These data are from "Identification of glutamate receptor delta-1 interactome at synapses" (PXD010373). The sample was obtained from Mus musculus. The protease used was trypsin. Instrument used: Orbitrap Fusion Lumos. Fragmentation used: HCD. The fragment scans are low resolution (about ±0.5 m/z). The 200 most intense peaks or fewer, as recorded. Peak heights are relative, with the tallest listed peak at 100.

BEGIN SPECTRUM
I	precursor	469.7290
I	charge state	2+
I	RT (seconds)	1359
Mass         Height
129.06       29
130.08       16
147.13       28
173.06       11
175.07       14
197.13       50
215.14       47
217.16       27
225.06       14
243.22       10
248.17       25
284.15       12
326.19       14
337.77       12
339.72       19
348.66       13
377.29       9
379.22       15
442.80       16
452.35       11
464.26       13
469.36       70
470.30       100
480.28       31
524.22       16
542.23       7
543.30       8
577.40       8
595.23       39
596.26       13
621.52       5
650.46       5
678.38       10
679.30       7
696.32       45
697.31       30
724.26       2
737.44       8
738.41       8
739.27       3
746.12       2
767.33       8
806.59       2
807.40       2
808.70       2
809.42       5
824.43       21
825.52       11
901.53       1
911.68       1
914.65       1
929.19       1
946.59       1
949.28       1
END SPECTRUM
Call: ELTDTMTK (99%)
Formula: C38H67N9O16S
Mass error: +0.9 ppm
Cleavages seen: 7 of 7
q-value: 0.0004
Protein: Rho guanine nucleotide exchange factor 26 (Arhgef26, D3YYY8)
Residues: 468-475
Protein's organism: Mus musculus
Peak labels:
m/z 129.06: y1-H2O
m/z 147.13: y1
m/z 215.14: a2
m/z 225.06: b2-H2O
m/z 243.22: b2
m/z 248.17: y2
m/z 326.19: b3-H2O
m/z 348.66: y6++
m/z 379.22: y3
m/z 480.28: y4
m/z 542.23: b5-H2O
m/z 595.23: y5
m/z 596.26: y5 isotope
m/z 678.38: y6-H2O
m/z 696.32: y6
m/z 809.42: y7